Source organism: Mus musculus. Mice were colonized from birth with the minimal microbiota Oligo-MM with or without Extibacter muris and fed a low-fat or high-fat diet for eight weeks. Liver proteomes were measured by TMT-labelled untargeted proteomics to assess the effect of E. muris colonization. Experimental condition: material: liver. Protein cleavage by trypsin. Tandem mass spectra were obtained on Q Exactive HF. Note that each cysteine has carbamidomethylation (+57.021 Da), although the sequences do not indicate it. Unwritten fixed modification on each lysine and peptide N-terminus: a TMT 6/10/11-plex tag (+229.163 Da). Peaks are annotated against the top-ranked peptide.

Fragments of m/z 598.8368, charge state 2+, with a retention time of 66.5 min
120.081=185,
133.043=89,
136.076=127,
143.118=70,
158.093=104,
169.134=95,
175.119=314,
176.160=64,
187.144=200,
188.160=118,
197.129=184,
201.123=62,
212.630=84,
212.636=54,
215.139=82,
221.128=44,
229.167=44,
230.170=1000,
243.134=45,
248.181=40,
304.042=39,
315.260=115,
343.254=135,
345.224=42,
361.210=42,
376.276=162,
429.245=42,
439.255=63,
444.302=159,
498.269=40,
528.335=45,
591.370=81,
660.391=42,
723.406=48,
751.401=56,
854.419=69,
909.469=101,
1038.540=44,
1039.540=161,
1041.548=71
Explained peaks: 175.119 y1 +R; 345.224 y3 +GI; 854.419 y7; 343.254 b1 +I; 444.302 b2 +T; 591.370 b3 +F; 751.401 b4 +C; 909.469 b6 +TG; 158.093 y1-NH3; 429.245 y4-NH3; 315.260 a1; 723.406 a4; 120.081 imm(F); 133.043 imm(C(cam)); 230.170 cleaved tag
Leading candidate: ITFCTGIR (confidence 99%)
Theoretical neutral mass: 1195.6586 Da
Error: +0.4 ppm
Share of listed intensity explained: 56%
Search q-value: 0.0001
Observed mass: 1195.659 Da
Residues whose order the peaks leave open: none